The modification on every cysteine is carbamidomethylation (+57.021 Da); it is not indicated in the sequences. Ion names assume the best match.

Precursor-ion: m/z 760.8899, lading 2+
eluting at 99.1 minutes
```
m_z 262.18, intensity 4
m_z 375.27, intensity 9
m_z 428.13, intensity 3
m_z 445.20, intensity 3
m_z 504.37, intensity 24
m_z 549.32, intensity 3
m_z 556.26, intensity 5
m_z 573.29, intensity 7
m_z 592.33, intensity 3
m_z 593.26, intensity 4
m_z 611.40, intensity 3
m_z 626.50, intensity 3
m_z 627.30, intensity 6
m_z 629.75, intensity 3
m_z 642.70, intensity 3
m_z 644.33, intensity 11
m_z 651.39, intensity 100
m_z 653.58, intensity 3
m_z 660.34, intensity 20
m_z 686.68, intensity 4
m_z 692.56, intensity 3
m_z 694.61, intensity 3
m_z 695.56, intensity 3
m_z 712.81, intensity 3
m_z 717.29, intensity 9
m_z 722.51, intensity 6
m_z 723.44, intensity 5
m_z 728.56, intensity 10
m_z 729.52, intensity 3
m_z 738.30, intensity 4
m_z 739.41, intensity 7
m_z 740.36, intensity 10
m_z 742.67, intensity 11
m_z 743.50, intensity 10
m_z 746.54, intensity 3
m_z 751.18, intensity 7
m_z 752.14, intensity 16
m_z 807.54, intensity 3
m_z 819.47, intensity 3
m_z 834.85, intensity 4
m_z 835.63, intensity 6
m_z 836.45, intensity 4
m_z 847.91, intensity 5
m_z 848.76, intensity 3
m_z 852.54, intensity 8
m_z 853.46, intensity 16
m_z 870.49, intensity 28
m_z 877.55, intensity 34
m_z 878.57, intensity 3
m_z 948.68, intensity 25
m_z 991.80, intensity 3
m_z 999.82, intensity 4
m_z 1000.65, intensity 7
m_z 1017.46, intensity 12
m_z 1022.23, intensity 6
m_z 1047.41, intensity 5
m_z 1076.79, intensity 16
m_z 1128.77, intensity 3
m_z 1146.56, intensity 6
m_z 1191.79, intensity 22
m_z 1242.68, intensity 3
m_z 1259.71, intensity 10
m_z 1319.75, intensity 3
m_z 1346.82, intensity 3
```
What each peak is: y(2) +SR (262.18), y(3) +L (375.27), y(4) +E (504.37), y(5) +F (651.39), y(7) +LI (877.55), y(8) +A (948.68), y(9) +Q (1076.79), y(10) +D (1191.79), y(11) +Q (1319.75), y(11)++ (660.34), y(12)++ +N (717.29), b(4) (445.20), b(5) +Q (573.29), b(6) +A (644.33), b(8) +LI (870.49), b(9) +F (1017.46), b(10) +E (1146.56), b(11) +L (1259.71), b(12) +S (1346.82), y(6)-H2O (746.54), b(4)-NH3 (428.13), b(5)-NH3 (556.26), b(6)-NH3 (627.30), b(7)-H2O (739.41), b(7)-NH3 (740.36), b(8)-H2O (852.54), b(8)-NH3 (853.46), b(11)-NH3 (1242.68), prec-H2O++ (752.14), y(7) isotope (878.57)
Candidate peptides:
1. SNQDQALIFELSR, almost certain
PTMs: none | Elemental formula: C65H105N19O23 | Calculated monoisotopic mass: 1519.7631 Da | Error: +1.4 ppm | Bonds covered: 11 of 12 | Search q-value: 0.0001 | Source protein: Probable glycine dehydrogenase (decarboxylating) subunit 2 (gcvPB, P54377) | Neutral mass: 1519.765 Da

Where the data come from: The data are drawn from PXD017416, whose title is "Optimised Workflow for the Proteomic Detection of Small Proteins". The material is from Bacillus subtilis subsp. subtilis str. 168. Experimental condition: strain: 168 trp+; material: cells; extract: trypsin digest; method: LTQ Orbitrap Elite, CID. The digesting enzyme was trypsin. Peptide fragmentation: CID. The fragment scans are low resolution (about ±0.5 m/z).